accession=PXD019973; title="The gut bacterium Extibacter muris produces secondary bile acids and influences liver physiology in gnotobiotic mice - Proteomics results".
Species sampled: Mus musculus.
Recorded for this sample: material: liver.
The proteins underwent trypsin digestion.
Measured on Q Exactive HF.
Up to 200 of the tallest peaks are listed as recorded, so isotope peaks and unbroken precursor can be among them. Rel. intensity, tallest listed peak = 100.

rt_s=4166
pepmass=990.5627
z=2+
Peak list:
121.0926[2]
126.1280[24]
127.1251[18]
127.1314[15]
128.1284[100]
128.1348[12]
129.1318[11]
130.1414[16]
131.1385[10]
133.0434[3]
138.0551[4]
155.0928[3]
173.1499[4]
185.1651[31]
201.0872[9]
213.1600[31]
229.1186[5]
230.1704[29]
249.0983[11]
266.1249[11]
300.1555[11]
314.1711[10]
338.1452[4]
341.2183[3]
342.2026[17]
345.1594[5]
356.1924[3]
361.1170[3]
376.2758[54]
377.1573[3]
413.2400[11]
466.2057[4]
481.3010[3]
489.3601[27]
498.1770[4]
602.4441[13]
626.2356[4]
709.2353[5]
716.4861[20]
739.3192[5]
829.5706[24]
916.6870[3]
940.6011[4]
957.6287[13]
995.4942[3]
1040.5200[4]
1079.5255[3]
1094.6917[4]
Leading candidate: LVEALC(+57.02)AEHQINLIK(+229.16) (0.99)
Modified residues: carbamidomethylation on C6 and a TMT 6/10/11-plex tag on K15
Molecular formula: C85[13C]4H151N22[15N]O25S
Calculated monoisotopic mass: 1979.1077 Da
Error: +1.6 ppm
Cleavages seen: 10 of 14
From protein: Small ribosomal subunit protein eS12 (Rps12, P63323)
Fragment ions:
128.1284,reporter
376.2758,y1
185.1651,a2
213.1600,b2
230.1704,cleaved tag
489.3601,y2
829.5706,y5
126.1280,reporter
716.4861,y4
127.1251,reporter
342.2026,b3
130.1414,reporter
127.1314,reporter
602.4441,y3
957.6287,y6
128.1348,reporter
266.1249,HQ internal
300.1555,VEA internal
413.2400,b4
129.1318,reporter
131.1385,reporter
314.1711,EAL internal
201.0872,EA internal
345.1594,ALC(+57.02) internal
229.1186,VE internal
1094.6917,y7
498.1770,C(+57.02)AEH internal
940.6011,y6-NH3
466.2057,AEHQ internal
338.1452,AEH internal
361.1170,C(+57.02)AE internal
133.0434,C(cam) immonium
341.2183,INL internal
356.1924,QIN internal